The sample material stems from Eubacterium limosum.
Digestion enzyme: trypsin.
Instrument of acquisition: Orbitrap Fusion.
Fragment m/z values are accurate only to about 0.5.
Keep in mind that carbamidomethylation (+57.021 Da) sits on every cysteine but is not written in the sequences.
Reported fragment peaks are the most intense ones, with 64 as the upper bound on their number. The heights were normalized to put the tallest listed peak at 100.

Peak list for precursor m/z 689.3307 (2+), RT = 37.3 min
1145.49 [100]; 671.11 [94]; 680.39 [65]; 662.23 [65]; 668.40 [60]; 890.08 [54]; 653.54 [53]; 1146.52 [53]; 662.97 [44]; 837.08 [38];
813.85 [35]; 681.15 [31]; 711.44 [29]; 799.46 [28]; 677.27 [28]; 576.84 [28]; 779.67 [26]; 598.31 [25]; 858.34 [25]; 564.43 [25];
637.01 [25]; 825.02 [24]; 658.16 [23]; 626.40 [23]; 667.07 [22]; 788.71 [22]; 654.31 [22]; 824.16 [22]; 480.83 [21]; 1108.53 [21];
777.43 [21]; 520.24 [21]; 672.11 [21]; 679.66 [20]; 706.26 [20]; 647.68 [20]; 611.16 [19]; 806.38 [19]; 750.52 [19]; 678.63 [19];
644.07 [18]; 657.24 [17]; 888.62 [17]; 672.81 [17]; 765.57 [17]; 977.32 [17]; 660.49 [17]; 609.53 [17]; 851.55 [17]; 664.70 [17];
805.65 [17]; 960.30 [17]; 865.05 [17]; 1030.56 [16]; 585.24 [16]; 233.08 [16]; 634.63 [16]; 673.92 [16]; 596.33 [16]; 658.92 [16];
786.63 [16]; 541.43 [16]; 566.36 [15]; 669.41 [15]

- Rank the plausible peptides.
  TMDGDFFYILR
Reliability: 0.99

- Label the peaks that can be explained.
  1145.49 y9 | 680.39 p-H2O++ | 1146.52 y9 M+1 | 711.44 y5 | 858.34 y6 | 564.43 y4 or y9-H2O++ | 667.07 b6 | 520.24 b5 | 977.32 b8 | 1030.56 y8 | 233.08 b2